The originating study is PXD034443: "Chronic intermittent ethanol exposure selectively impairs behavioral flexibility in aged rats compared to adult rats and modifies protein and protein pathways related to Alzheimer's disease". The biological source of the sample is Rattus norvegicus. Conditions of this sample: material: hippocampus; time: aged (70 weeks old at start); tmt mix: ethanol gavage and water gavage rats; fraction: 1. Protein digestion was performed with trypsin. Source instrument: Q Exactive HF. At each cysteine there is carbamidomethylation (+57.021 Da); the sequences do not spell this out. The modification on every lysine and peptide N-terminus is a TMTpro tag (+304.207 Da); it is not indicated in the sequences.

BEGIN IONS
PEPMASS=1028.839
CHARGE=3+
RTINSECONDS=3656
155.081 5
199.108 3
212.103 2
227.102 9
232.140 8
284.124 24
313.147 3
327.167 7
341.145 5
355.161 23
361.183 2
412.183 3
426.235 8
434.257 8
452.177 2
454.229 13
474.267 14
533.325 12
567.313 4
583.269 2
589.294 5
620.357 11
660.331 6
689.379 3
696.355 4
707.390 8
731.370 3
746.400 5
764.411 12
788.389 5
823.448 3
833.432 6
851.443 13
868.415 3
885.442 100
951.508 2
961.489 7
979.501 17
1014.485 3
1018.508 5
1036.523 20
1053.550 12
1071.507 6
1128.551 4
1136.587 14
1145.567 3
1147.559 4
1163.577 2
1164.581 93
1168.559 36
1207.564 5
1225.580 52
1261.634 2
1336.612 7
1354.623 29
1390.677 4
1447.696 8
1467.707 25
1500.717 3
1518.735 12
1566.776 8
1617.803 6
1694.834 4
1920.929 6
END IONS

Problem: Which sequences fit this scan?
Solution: EVSSGSQGQPEGAVIEGPGEPGAADLEGR
ID confidence: confident
Other candidates: none in contention

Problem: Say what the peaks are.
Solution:
mz,ion
155.081,int(GP)
199.108,int(PE-CO)
212.103,int(GPG)
227.102,int(PE)
232.140,y2
284.124,int(PEG)
341.145,int(EGPG)
355.161,int(QPE)
361.183,y3
412.183,int(GQPE)
434.257,b1
454.229,int(PEGAV)
474.267,y4
533.325,b2
567.313,int(PEGAVI)
589.294,y5
620.357,b3
660.331,y6
689.379,b4-H2O
707.390,b4
731.370,y7
746.400,b5-H2O
764.411,b5
788.389,y8
823.448,a6
833.432,b6-H2O
851.443,b6
868.415,y9-NH3
885.442,y9
951.508,a7
961.489,b7-H2O
979.501,b7
1014.485,y10
1018.508,b8-H2O
1036.523,b8
1071.507,y11
1136.587,a9
1147.559,b9-NH3
1164.581,b9
1168.559,y12
1207.564,y13-H2O
1225.580,y13
1261.634,b10
1336.612,y14-H2O
1354.623,y14
1390.677,b11
1447.696,b12
1467.707,y15
1500.717,b13-H2O
1518.735,b13
1566.776,y16
1617.803,b14
1694.834,y18
1920.929,y20

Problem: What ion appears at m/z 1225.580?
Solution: m/z 1225.580 is labelled y13, which refers to the last 13 residues (GPGEPGAADLEGR), charge 1+.